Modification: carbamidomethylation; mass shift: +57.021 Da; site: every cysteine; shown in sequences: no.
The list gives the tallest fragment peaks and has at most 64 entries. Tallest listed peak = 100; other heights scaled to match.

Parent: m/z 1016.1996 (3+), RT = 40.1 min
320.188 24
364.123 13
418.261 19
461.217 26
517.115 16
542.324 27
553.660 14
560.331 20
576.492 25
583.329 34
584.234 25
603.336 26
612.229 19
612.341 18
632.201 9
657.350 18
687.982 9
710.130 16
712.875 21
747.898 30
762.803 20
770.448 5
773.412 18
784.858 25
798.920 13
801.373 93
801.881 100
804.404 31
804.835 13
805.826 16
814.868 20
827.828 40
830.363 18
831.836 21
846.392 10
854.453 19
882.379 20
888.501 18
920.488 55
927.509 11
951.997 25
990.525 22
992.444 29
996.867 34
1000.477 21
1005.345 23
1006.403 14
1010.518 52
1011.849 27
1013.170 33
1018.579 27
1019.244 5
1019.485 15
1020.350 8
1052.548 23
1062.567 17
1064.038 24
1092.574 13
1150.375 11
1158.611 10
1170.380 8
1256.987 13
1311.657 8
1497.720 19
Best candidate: MPGQIGGLRVEEVQQIYIDGRPTGGTFK (60%)
Measured neutral mass: 3045.577 Da
Peaks accounted for: 712.875: y13^2, 747.898: b14^2, 920.488: y9, 1010.518: p-NH3^3, 1064.038: b19^2, 1311.657: y12

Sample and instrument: The sample was obtained from Mycobacterium phage Bxb1. Sample details: material: purified phage particles; extract: SDS lysate, S-trap tryptic digest. Proteolytic enzyme: trypsin. Acquisition was done on timsTOF Pro 2.